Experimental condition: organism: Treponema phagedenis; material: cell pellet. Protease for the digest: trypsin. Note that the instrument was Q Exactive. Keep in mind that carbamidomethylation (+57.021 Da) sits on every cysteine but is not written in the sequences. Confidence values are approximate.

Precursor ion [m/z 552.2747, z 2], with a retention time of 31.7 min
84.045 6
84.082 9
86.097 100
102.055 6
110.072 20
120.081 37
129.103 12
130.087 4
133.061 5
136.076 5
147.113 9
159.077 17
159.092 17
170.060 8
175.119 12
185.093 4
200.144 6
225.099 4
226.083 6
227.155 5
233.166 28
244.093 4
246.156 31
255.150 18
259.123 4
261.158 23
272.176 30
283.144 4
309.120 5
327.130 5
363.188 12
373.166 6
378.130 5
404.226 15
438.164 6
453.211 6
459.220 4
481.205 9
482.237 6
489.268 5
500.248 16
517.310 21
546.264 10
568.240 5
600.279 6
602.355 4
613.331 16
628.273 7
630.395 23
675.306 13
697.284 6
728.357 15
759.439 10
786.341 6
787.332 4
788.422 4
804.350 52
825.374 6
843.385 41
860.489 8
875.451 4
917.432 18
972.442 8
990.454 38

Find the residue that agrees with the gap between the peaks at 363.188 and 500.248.
The interval measures 137.060 and matches histidine (H), residue mass 137.059.

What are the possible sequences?
IFDDLHSEK (prob. 99%)

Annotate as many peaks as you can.
ion	m/z
y1+	147.113
y3+	363.188
y4+	500.248
y5+	613.331
y6+	728.357
y7+	843.385
y8+	990.454
b2+	261.158
y1-H2O+	129.103
y1-NH3+	130.087
y4-H2O+	482.237
y7-H2O+	825.374
y8-H2O+	972.442
a2+	233.166
int HS	225.099
int FDD	378.130
int DLHS	453.211
int DDLH	481.205
imm E-H2O	84.045
imm K-NH3	84.082
imm L/I	86.097
imm E	102.055
imm H	110.072
imm F	120.081
Looks chimeric with: WIEENADAR (2+, m/z 552.26): y1+ 175.119, y2+ 246.156, y5+ 546.264, y6+ 675.306, y7+ 804.350, y8+ 917.432